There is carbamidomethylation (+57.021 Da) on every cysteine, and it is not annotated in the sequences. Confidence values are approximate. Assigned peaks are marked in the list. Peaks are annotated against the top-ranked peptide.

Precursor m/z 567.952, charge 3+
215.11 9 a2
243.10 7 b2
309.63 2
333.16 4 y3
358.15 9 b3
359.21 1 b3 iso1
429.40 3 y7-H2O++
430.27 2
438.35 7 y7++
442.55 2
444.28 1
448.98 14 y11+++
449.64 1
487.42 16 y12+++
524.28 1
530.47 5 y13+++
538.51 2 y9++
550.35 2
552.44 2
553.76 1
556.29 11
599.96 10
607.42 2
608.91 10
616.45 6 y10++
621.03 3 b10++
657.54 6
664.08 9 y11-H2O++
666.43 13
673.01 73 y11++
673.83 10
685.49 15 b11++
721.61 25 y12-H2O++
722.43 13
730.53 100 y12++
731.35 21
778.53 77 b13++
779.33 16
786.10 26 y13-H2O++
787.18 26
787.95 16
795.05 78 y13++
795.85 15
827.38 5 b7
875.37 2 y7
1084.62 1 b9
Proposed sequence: IEDIRAEQEREGEK (confidence 99%)
Mods: none | Elemental formula: C69H116N22O28 | Theoretical neutral mass: 1700.8329 Da | Explained intensity: 73% | From protein: Interferon-induced GTP-binding protein Mx1 (MX1, P20591) | Taxon: Homo sapiens | Order not shown by the fragments: A6-E7, Q8-E9, G12-E13

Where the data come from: Material from Homo sapiens was analysed. Sample details: strain: 293T; material: cell lysate; extract: streptavidin affinity purification. Enzyme: trypsin. Data were collected on LTQ Orbitrap Velos. Low-resolution MS/MS; allow 0.5 m/z on fragment masses.